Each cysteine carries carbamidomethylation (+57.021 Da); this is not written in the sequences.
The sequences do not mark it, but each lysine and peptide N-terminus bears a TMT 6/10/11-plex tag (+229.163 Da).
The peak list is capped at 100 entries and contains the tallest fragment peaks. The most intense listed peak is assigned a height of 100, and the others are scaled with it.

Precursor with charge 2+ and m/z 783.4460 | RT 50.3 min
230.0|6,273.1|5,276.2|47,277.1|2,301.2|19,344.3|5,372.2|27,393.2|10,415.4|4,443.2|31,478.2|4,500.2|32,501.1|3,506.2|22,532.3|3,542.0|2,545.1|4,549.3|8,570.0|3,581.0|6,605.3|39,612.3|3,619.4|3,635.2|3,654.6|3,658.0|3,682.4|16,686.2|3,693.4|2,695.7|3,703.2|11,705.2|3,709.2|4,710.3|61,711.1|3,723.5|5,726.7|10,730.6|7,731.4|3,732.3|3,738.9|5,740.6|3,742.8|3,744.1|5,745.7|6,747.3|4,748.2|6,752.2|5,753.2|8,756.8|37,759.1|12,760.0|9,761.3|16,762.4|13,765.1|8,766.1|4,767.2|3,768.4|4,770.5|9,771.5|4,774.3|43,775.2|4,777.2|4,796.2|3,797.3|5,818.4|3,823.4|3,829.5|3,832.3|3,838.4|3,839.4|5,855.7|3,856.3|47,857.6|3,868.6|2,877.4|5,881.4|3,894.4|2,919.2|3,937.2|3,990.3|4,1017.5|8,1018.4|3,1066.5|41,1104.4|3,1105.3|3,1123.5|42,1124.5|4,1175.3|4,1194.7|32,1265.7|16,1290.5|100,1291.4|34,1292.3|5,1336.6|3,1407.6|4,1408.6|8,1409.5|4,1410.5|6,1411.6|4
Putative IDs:
1. AAAGPLPPISADTR [0.99]
Modifications: only the fixed ones; Calculated mass: 1564.8776 Da; Precursor mass error: -0.1 ppm; Backbone bonds with an ion: 8 of 13; Protein: Protein piccolo (Pclo, Q9QYX7); Protein positions: 4304-4317; Observed mass: 1564.877 Da; Residues whose order the peaks leave open: P5-L6, P8-I9, S10-D12, T13-R14
What each peak is: [(273.1, "a1"), (276.2, "y2"), (301.2, "b1"), (344.3, "a2"), (372.2, "b2"), (443.2, "b3"), (500.2, "b4"), (501.1, "b4 iso1"), (549.3, "y5"), (682.4, "a6"), (710.3, "b6"), (711.1, "b6 iso1"), (759.1, "y7"), (774.3, "p-H2O++"), (838.4, "y8-H2O"), (839.4, "y8-NH3"), (856.3, "y8"), (1017.5, "b9"), (1018.4, "b9 iso1"), (1066.5, "y10"), (1123.5, "y11"), (1124.5, "y11 iso1"), (1194.7, "y12"), (1265.7, "y13"), (1290.5, "b12"), (1291.4, "b12 iso1")]

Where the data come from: Biological source: Mus musculus. The protease used was trypsin. Fragmentation was done with CID. Fragment tolerance: 0.5 m/z.